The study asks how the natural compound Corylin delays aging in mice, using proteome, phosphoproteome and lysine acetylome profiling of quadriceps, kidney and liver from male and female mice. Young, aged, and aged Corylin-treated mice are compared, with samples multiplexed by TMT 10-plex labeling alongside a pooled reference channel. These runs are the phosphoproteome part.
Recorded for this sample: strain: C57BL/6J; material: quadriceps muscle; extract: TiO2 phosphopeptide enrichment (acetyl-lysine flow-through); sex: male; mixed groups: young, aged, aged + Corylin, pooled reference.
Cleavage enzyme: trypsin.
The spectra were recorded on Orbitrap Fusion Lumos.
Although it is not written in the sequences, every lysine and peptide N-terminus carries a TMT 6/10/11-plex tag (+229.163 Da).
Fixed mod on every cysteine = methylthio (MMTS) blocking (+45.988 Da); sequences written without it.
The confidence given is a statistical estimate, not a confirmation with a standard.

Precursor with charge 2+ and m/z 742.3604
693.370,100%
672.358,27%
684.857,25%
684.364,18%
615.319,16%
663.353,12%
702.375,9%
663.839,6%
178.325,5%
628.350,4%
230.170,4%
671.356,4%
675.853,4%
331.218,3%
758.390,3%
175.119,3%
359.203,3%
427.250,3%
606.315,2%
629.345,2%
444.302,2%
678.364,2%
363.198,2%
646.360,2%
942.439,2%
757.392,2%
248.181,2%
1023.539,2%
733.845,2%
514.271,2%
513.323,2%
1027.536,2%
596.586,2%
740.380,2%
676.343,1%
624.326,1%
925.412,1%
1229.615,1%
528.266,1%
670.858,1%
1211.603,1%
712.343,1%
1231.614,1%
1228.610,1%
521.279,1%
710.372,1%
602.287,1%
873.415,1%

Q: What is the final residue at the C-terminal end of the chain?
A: R = arginine.

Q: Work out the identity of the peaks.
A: 175.119 [y1 +R] | 359.203 [y3 +PS] | 629.345 [y5 +NR] | 758.390 [y6 +E] | 873.415 [y7 +D] | 331.218 [b1 +T] | 444.302 [b2 +L] | 740.380 [y6-H2O] | 942.439 [y8-H3PO4] | 528.266 [y9-H3PO4^2+] | 513.323 [b3-H3PO4] | 628.350 [b4-H3PO4] | 757.392 [b5-H3PO4] | 1027.536 [b7-H3PO4] | 514.271 [b7-H3PO4^2+] | 606.315 [b9-H3PO4^2+] | 693.370 [precursor-H3PO4^2+] | 733.845 [precursor-NH3^2+] | 230.170 [intact tag]

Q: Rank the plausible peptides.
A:
* TLS[+79.9663]DENRPSR, probability 99%

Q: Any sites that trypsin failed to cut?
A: None.

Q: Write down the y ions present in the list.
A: y1, y3, y5, y6 and y7.

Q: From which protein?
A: PHD and RING finger domain-containing protein 1 (Phrf1, A6H619), residues 620 to 629.